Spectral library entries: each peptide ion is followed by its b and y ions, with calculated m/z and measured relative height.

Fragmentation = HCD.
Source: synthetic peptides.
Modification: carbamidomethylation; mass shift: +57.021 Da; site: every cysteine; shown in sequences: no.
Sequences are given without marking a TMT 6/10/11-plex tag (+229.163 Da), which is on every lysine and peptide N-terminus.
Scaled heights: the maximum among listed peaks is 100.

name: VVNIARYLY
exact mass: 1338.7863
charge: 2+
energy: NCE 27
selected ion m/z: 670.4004
> moz 579.86, I 100, annotation b8²⁺
> moz 1011.56, I 64, annotation y8
> moz 441.79, I 45, annotation b6²⁺
> moz 329.24, I 42, annotation b1
> moz 912.49, I 30, annotation y7
> moz 523.32, I 25, annotation b7²⁺
> moz 182.08, I 23, annotation y1
> moz 428.31, I 23, annotation b2
> moz 655.43, I 23, annotation b4
> moz 542.35, I 15, annotation b3
> moz 685.37, I 11, annotation y5
> moz 726.47, I 11, annotation b5
> moz 295.17, I 9, annotation y2
> moz 798.45, I 8, annotation y6

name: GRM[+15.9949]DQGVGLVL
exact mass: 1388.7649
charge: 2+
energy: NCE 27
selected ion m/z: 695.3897
> moz 629.84, I 100, annotation b10²⁺
> moz 580.31, I 53, annotation b9²⁺
> moz 705.36, I 18, annotation b4
> moz 685.42, I 12, annotation y7
> moz 231.17, I 8, annotation y2
> moz 495.26, I 8, annotation b7²⁺
> moz 523.77, I 7, annotation b8²⁺
> moz 417.21, I 2, annotation b5²⁺
> moz 1159.61, I 2, annotation b9
> moz 401.28, I 1, annotation y4
> moz 445.72, I 1, annotation b6²⁺
> moz 989.50, I 1, annotation b7

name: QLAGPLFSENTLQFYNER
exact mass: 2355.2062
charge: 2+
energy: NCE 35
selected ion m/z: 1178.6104
> moz 358.23, I 100, annotation b1
> moz 471.31, I 76, annotation b2
> moz 542.35, I 66, annotation b3
> moz 599.37, I 42, annotation b4
> moz 1814.87, I 36, annotation y15
> moz 1400.64, I 25, annotation y11
> moz 1757.85, I 24, annotation y14
> moz 1885.91, I 24, annotation y16
> moz 809.51, I 23, annotation b6
> moz 175.12, I 22, annotation y1
> moz 956.58, I 20, annotation b7
> moz 1184.57, I 20, annotation y9
> moz 1547.71, I 17, annotation y12
> moz 728.34, I 13, annotation y5
> moz 856.39, I 13, annotation y6
> moz 1998.99, I 13, annotation y17
> moz 581.27, I 9, annotation y4
> moz 969.48, I 9, annotation y7
> moz 1043.61, I 9, annotation b8
> moz 1070.53, I 9, annotation y8
> moz 1172.65, I 9, annotation b9
> moz 1286.69, I 7, annotation b10
> moz 1313.61, I 7, annotation y10
> moz 1387.74, I 7, annotation b11
> moz 1500.83, I 7, annotation b12
> moz 418.20, I 6, annotation y3
> moz 304.16, I 5, annotation y2
> moz 696.42, I 4, annotation b5
> moz 1628.88, I 4, annotation b13
> moz 1660.80, I 4, annotation y13

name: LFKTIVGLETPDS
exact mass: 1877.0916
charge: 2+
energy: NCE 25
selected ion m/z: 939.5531
> moz 780.99, I 100, annotation b10²⁺
> moz 887.03, I 33, annotation b12²⁺
> moz 730.47, I 29, annotation b9²⁺
> moz 318.13, I 17, annotation y3
> moz 665.95, I 11, annotation b8²⁺
> moz 419.18, I 7, annotation y4
> moz 580.89, I 7, annotation b6²⁺
> moz 1160.78, I 6, annotation b6
> moz 1560.98, I 4, annotation b10
> moz 609.40, I 3, annotation b7²⁺
> moz 718.33, I 3, annotation y7
> moz 1061.71, I 3, annotation b5
> moz 1459.93, I 3, annotation b9
> moz 817.39, I 2, annotation y8
> moz 1330.89, I 2, annotation b8
> moz 343.25, I 1, annotation b1
> moz 490.32, I 1, annotation b2
> moz 548.22, I 1, annotation y5
> moz 829.52, I 1, annotation b11²⁺
> moz 847.58, I 1, annotation b3
> moz 1217.80, I 1, annotation b7